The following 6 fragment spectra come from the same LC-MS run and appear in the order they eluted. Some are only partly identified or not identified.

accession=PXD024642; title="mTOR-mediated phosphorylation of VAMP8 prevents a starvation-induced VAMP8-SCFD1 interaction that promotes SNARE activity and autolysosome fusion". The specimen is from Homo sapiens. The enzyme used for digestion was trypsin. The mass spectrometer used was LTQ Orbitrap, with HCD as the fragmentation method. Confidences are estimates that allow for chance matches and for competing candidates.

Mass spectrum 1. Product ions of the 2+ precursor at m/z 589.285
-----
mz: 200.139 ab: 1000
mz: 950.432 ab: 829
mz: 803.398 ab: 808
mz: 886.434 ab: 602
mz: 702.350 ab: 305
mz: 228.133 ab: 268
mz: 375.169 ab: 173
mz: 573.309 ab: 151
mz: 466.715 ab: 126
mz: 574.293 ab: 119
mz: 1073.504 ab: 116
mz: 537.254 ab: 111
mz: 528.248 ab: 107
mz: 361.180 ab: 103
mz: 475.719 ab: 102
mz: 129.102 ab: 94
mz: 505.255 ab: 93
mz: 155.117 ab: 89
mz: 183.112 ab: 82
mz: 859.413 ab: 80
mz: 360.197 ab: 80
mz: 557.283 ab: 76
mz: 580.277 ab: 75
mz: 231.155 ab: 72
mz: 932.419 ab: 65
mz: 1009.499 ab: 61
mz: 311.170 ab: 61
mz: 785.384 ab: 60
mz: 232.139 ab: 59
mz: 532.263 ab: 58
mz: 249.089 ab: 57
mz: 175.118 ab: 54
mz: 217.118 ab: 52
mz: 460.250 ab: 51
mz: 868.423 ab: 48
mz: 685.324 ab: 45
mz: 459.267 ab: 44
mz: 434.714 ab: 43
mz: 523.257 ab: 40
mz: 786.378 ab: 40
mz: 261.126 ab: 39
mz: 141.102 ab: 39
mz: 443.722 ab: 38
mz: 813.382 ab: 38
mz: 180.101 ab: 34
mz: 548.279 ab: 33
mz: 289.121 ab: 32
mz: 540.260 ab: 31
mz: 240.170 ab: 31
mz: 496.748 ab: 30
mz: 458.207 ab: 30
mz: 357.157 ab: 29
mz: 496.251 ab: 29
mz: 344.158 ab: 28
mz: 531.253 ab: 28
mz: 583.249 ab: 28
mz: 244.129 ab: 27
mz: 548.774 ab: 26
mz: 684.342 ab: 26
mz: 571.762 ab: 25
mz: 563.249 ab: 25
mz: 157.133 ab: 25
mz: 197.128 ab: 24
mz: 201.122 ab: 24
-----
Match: NIM[+15.9949]TQNVE[+57.0215]R - 0.75
Fragment assignments: 175.118 y1+, 200.139 a2+, 228.133 b2+, 249.089 internal-M[+15.9949]T, 261.126 internal-IM[+15.9949], 311.170 b3-CH4SO+, 344.158 y2-NH3+, 357.157 b3-H2O+, 361.180 y2+, 375.169 b3+, 443.722 y7-CH4SO++, 458.207 b4-H2O+, 460.250 y3+, 466.715 y7-H2O++, 475.719 y7++, 523.257 y8-H2O++, 532.263 y8++, 557.283 precursor-CH4SO++, 574.293 y4+, 580.277 precursor-H2O++, 684.342 y5-H2O+, 685.324 y5-NH3+, 702.350 y5+, 785.384 y6-H2O+, 786.378 y6-NH3+, 803.398 y6+, 886.434 y7-CH4SO+, 932.419 y7-H2O+, 950.432 y7+

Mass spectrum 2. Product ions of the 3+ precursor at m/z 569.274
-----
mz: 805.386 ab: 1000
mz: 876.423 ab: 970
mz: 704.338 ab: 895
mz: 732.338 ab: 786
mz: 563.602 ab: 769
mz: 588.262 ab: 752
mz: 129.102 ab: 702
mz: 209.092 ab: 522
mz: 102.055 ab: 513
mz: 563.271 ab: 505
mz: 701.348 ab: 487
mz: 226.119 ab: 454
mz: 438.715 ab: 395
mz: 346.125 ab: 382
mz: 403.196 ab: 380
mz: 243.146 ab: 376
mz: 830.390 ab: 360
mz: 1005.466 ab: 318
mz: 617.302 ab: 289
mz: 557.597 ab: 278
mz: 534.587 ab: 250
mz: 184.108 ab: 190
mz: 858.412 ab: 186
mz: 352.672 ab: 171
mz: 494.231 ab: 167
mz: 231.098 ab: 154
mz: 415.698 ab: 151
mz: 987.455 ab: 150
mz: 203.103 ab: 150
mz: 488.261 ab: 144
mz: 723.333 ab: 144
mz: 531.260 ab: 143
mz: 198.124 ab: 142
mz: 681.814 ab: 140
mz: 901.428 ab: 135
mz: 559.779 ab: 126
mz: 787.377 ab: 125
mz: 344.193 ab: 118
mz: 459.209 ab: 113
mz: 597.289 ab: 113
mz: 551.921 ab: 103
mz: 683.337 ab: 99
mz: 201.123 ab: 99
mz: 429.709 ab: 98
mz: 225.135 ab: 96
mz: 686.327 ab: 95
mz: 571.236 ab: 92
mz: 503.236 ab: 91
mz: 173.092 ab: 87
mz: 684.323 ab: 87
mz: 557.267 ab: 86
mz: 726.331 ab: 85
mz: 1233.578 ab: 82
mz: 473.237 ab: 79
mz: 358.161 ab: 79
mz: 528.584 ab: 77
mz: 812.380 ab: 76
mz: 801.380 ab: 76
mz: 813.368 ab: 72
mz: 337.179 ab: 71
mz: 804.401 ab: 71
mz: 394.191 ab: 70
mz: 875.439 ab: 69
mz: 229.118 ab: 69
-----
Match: NKTEDLEATSEH[+57.0215]FK - 0.70
Fragment assignments: 102.055 imm E, 129.102 y1-H2O+, 173.092 internal-AT, 201.123 internal-DL-CO, 203.103 internal-TE-CO, 225.135 b2-H2O+, 226.119 b2-NH3+, 229.118 internal-DL, 231.098 internal-TE, 243.146 b2+, 344.193 b3+, 346.125 internal-TED, 352.672 y5++, 358.161 internal-EDL, 394.191 y6-H2O++, 403.196 y6++, 415.698 b7++, 429.709 y7-H2O++, 438.715 y7++, 459.209 internal-TEDL, 473.237 b4+, 488.261 y3+, 494.231 y8-H2O++, 503.236 y8++, 531.260 y13+++, 559.779 y9++, 563.271 precursor-H2O+++, 563.602 precursor-NH3+++, 571.236 b5-NH3+, 588.262 b5+, 617.302 y4+, 681.814 y11++, 683.337 b6-H2O+, 684.323 b6-NH3+, 686.327 y5-H2O+, 701.348 b6+, 704.338 y5+, 723.333 y12-H2O++, 732.338 y12++, 787.377 y6-H2O+, 805.386 y6+, 812.380 b7-H2O+, 813.368 b7-NH3+, 830.390 b7+, 858.412 y7-H2O+, 876.423 y7+, 901.428 b8+, 987.455 y8-H2O+, 1005.466 y8+, 1233.578 y10+

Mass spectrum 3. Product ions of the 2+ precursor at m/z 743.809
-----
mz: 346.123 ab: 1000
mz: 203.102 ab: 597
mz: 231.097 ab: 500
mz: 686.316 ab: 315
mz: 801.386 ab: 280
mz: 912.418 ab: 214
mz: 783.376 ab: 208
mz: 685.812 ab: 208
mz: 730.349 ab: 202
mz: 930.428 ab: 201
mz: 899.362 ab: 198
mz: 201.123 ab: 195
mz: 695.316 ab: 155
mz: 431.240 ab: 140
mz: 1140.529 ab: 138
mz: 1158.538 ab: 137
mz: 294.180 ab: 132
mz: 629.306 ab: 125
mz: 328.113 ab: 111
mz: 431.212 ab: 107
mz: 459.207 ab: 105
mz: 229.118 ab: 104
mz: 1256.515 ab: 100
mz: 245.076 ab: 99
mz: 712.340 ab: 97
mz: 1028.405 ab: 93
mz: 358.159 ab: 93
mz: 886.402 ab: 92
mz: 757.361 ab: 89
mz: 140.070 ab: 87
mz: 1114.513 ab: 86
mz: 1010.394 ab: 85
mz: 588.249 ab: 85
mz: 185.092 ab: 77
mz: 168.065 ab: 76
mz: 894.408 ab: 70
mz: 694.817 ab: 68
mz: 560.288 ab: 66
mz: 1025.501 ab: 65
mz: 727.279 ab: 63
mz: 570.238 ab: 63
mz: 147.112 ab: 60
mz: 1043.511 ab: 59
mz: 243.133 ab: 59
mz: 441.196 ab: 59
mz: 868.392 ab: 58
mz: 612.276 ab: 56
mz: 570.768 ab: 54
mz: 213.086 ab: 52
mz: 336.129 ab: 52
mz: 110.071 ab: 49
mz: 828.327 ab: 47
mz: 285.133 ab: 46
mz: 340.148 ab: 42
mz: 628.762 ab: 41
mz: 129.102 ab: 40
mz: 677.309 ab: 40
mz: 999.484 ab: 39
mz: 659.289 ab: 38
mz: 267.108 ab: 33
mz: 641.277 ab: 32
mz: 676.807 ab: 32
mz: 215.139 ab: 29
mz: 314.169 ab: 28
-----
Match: TEDLEATS[+79.9663]EHFK - 0.98
Fragment assignments: 110.071 imm H, 129.102 y1-H2O+, 147.112 y1+, 201.123 internal-DL-CO, 203.102 a2+, 213.086 b2-H2O+, 215.139 internal-LE-CO, 229.118 internal-DL, 231.097 b2+, 243.133 internal-LE, 245.076 internal-ED, 267.108 internal-EH, 285.133 internal-HF, 294.180 y2+, 314.169 internal-LEA, 328.113 b3-H2O+, 340.148 internal-EDL-H2O, 346.123 b3+, 358.159 internal-EDL, 431.212 a4+, 431.240 y3+, 441.196 b4-H2O+, 459.207 b4+, 570.238 b5-H2O+, 588.249 b5+, 628.762 y10++, 629.306 y5-H3PO4+, 641.277 b6-H2O+, 659.289 b6+, 694.817 precursor-H3PO4++, 727.279 y5+, 730.349 y6-H3PO4+, 801.386 y7-H3PO4+, 828.327 y6+, 899.362 y7+, 930.428 y8-H3PO4+, 1010.394 y8-H2O+, 1028.405 y8+, 1043.511 y9-H3PO4+, 1158.538 y10-H3PO4+, 1256.515 y10+

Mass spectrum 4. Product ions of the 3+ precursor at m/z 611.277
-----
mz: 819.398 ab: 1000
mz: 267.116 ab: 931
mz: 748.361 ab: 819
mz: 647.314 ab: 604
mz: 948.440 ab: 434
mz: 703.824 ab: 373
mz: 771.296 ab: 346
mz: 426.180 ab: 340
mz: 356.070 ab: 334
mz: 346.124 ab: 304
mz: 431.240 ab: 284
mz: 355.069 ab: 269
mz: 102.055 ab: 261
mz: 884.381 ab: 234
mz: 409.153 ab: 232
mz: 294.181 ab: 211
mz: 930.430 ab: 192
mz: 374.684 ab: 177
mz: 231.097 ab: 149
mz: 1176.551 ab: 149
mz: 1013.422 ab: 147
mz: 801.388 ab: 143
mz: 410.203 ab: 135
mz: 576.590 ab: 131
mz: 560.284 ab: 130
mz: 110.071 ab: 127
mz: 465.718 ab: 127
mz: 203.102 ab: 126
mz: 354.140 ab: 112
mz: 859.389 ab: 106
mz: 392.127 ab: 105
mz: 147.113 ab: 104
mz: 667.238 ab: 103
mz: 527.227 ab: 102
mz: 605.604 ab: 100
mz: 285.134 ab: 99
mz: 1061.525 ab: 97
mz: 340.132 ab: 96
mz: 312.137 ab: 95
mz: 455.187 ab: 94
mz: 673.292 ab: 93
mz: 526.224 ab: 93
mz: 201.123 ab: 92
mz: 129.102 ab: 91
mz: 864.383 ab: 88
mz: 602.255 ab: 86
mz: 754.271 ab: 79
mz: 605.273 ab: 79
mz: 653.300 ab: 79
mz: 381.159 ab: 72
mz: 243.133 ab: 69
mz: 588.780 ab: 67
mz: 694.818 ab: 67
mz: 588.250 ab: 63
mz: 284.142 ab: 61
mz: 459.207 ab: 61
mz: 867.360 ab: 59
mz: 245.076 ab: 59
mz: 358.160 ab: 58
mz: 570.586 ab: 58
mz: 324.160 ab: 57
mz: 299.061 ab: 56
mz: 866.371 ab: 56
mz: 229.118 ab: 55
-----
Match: no confident match

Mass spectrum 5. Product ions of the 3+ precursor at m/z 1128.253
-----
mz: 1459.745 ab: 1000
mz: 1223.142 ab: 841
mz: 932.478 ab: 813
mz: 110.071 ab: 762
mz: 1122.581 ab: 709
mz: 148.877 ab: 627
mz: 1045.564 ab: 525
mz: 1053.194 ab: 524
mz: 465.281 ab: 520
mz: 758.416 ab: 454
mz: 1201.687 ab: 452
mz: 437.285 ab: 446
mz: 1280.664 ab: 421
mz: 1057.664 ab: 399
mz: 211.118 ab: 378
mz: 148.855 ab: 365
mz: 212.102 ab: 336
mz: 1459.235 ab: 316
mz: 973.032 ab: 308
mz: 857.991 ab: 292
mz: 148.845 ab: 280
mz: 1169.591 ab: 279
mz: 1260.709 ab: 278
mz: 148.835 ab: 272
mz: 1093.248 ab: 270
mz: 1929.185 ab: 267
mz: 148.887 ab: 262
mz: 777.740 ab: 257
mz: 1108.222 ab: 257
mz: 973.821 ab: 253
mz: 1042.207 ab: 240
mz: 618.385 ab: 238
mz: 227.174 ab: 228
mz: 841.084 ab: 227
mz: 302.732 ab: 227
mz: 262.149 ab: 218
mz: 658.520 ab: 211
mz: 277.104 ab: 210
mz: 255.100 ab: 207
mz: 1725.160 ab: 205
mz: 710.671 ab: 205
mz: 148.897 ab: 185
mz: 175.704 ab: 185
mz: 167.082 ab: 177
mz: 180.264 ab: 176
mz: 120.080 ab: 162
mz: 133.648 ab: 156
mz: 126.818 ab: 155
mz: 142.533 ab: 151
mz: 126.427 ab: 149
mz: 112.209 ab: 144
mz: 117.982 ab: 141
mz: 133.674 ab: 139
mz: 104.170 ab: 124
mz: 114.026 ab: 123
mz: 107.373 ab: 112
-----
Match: IITHPNFNGNTLD[+57.0215]NDIM[+15.9949]LIKLSSPATLNSR - 0.15; else IITHPNFNGNTLDND[+57.0215]IM[+15.9949]LIKLSSPATLNSR - 0.15; else IITHPNFNGNTLDNDIM[+15.9949]LIK[+57.0215]LSSPATLNSR - 0.10
The fragments leave the site open.
Fragment assignments (first sequence): 110.071 imm H, 120.080 imm F, 227.174 b2+, 262.149 y2+, 437.285 a4+, 465.281 b4+, 758.416 y7+, 932.478 y9+, 1045.564 y10+, 1122.581 precursor-NH3+++, 1169.591 b20++, 1280.664 y23++, 1459.745 y26++

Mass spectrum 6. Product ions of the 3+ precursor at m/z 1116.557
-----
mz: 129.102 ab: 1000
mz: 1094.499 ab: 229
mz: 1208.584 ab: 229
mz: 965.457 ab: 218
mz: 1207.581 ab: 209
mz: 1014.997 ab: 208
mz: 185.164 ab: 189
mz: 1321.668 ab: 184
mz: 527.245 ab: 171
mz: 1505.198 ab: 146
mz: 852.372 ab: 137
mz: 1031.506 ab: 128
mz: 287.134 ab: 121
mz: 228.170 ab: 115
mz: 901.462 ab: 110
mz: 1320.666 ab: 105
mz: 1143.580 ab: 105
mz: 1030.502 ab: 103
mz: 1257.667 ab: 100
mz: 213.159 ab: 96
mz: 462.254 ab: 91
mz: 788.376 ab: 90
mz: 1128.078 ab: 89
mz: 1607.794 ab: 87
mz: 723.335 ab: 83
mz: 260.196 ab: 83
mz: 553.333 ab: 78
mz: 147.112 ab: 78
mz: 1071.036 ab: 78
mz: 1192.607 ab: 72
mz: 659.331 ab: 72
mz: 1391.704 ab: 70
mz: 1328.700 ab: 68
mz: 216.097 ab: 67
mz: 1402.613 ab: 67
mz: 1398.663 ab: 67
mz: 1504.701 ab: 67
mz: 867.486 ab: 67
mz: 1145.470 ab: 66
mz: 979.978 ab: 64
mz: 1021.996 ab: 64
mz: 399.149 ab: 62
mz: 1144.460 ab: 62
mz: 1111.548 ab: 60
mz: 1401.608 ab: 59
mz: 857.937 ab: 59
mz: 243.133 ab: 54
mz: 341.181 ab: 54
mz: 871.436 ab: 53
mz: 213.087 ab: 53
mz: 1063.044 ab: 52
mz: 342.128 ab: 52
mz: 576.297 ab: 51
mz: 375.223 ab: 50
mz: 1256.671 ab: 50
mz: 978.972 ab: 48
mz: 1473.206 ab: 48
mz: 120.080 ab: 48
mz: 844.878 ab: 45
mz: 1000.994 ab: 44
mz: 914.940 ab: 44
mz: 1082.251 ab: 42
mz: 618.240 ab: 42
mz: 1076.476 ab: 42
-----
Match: IVKPN[+0.9840]GEKPDEFESGISQALLELEM[+15.9949]NSDLK - 0.98
Fragment assignments: 120.080 imm F, 129.102 y1-H2O+, 147.112 y1+, 185.164 a2+, 213.159 b2+, 260.196 y2+, 287.134 internal-SQA, 341.181 internal-KPN[+0.9840], 342.128 internal-PDE, 375.223 y3+, 399.149 internal-PN[+0.9840]GE, 462.254 y4+, 527.245 internal-PN[+0.9840]GEK, 553.333 b5+, 576.297 y5+, 618.240 internal-PDEFE, 659.331 y6-CH4SO+, 723.335 y6+, 788.376 y7-CH4SO+, 852.372 y7+, 867.486 b8+, 871.436 b16++, 901.462 y8-CH4SO+, 914.940 b17++, 965.457 y8+, 978.972 b18++, 1030.502 y9-CH4SO+, 1031.506 y9-CH4SO+ M+1, 1071.036 b20++, 1094.499 y9+, 1143.580 y10-CH4SO+, 1207.581 y10+, 1208.584 y10+ M+1, 1256.671 y11-CH4SO+, 1320.666 y11+, 1391.704 y12+